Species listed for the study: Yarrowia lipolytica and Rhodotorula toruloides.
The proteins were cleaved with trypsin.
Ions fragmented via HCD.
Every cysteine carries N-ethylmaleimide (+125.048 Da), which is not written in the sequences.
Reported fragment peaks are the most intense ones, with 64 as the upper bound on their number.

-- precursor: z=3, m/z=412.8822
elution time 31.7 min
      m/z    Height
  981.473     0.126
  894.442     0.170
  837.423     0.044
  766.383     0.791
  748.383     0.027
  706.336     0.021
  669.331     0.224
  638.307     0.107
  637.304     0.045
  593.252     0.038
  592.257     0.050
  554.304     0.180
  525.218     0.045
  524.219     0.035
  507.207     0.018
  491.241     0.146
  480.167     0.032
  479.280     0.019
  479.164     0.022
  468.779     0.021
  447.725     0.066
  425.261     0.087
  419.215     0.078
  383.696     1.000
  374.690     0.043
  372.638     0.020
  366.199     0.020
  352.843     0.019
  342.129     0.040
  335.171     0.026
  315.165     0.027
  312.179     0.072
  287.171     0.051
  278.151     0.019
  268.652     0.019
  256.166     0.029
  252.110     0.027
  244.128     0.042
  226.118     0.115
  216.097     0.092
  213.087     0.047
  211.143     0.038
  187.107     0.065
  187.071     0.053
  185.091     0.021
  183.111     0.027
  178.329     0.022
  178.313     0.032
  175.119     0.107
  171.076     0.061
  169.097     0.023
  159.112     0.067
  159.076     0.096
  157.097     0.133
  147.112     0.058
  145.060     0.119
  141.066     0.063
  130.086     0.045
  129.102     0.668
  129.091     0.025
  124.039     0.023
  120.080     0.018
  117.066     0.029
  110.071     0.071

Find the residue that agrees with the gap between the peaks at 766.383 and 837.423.
The residue matching the gap of 71.040 is alanine (A), residue mass 71.037.

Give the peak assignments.
383.696 y6++, 766.383 y6+, 129.102 a2+, 669.331 y5+, 554.304 y4+, 894.442 y8+, 491.241 y9++, 157.097 b2+, 981.473 y9+, 145.060 internal-SG, 226.118 internal-GAP, 175.119 y1+, 216.097 internal-SGA, 425.261 y3+, 419.215 y7++, 312.179 y2+, 110.071 imm H, 159.112 internal-VS-CO, 447.725 y8++, 187.107 internal-VS, 213.087 internal-PD, 837.423 y7+, 374.690 y6-H2O++, 244.128 internal-VSG, 342.129 internal-PDE, 117.066 internal-SG-CO, 256.166 b3+, 315.165 internal-VSGA, 335.171 y5++, 169.097 internal-AP, 185.091 internal-PD-CO, 268.652 y4-H2O++

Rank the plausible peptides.
#1 GVVSGAPDELHR (confidence 99%)